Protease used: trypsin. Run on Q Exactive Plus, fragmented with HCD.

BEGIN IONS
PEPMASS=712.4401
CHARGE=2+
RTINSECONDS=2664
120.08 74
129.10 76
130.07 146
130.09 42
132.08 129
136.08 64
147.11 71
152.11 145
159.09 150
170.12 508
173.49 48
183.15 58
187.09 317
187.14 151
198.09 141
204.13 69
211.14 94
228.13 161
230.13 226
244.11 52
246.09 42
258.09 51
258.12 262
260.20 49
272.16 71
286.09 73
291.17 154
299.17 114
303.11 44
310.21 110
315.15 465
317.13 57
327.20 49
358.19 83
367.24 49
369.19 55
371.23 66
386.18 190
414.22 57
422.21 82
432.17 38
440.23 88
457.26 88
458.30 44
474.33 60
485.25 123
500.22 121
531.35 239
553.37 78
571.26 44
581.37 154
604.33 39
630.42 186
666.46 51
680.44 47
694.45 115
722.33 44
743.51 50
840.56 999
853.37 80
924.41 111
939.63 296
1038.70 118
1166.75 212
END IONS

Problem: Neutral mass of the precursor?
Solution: Neutral mass = 2 × (m/z − 1.00728) = 1422.866 Da.

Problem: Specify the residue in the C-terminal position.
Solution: Lysine (K).

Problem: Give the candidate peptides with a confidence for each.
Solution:
* AWGAVVPLVGK[+86.0368]LK - 90%

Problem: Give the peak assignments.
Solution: y1-H2O = 129.10, y1-NH3 = 130.09, y1 = 147.11, imm. W = 159.09, internal PL-CO = 183.15, internal PL = 211.14, internal GAV = 228.13, a2 = 230.13, internal WG = 244.11, b2 = 258.12, y2 = 260.20, internal GK[+86.0368] = 272.16, internal VPL = 310.21, b3 = 315.15, internal GAVV = 327.20, a4 = 358.19, internal AVVP = 367.24, internal VGK[+86.0368] = 371.23, b4 = 386.18, internal WGAV = 414.22, a5 = 457.26, y3 = 474.33, b5 = 485.25, y4 = 531.35, internal PLVGK[+86.0368] = 581.37, y5 = 630.42, internal PLVGK[+86.0368]L = 694.45, y6 = 743.51, y7 = 840.56, y8 = 939.63, y9 = 1038.70, y11 = 1166.75

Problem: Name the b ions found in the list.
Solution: b2, b3, b4 and b5.